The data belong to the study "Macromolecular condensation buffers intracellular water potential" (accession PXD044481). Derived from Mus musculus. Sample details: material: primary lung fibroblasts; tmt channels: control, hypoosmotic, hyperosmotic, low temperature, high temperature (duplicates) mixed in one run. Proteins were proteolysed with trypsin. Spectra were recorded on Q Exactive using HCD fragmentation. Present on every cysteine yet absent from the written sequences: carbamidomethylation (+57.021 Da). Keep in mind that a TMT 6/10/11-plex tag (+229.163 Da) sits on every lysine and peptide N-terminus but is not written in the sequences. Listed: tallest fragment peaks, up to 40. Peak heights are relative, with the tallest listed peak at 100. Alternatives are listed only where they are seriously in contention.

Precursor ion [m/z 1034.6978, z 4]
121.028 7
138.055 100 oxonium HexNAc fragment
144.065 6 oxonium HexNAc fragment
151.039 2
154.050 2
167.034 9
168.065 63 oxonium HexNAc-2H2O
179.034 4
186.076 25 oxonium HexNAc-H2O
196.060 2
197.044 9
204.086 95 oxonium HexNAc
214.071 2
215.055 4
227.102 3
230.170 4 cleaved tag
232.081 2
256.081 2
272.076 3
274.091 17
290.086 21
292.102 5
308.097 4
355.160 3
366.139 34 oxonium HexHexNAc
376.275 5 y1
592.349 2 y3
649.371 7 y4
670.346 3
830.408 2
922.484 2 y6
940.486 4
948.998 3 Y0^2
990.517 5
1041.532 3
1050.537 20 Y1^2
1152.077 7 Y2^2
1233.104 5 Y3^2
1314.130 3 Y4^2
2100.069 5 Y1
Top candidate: NSSLCALCIGSEK carrying about 2239 Da of N-glycan of unsettled composition
P(correct): 90%
Not ruled out: none close
Measured neutral mass: 4134.762 Da